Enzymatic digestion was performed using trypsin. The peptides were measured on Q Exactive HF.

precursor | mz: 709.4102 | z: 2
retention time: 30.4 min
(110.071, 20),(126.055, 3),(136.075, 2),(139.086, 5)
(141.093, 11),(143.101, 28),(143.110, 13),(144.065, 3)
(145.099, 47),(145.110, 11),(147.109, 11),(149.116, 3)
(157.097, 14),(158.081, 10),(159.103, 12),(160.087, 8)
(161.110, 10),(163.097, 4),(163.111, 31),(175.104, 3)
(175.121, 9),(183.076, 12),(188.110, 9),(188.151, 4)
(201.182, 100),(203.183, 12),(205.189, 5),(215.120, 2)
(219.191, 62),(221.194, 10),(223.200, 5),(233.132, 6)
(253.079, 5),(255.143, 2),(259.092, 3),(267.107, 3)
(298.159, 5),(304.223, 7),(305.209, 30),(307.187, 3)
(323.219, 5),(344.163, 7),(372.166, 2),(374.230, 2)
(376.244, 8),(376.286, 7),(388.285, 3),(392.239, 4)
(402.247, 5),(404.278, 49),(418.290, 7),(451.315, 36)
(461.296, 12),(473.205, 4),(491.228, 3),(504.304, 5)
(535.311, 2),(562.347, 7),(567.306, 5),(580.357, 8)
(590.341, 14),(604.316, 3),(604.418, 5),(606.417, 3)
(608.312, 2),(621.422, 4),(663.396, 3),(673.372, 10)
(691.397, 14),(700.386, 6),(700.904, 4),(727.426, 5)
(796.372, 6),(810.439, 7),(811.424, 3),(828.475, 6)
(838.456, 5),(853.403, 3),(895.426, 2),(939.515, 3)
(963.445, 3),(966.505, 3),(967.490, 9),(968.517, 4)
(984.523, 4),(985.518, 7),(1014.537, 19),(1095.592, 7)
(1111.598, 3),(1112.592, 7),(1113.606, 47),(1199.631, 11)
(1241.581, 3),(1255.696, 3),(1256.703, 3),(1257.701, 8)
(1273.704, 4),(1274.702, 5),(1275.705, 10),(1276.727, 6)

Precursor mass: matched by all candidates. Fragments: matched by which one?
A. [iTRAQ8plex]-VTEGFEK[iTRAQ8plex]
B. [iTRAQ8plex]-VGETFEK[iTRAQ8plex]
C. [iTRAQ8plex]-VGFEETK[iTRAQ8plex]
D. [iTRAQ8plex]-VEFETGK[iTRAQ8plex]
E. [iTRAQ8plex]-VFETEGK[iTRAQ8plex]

The answer is B. b and y ions matched: 8 for A, 11 for B, 6 for C, 4 for D and 4 for E.

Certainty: confident
Peak labels: 404.28 = b1+; 451.32 = y1+; 305.21 = whole tag; 1014.54 = y6+; 590.34 = b3+; 691.40 = b4+; 461.30 = b2+; 673.37 = b4-H2O+; 967.49 = b6+; 580.36 = y2+; 562.35 = a3+; 376.29 = a1+; 828.48 = y4+; 838.46 = b5+; 727.43 = y3+; 700.90 = prec-NH3++; 939.52 = y5-H2O+; 663.40 = a4+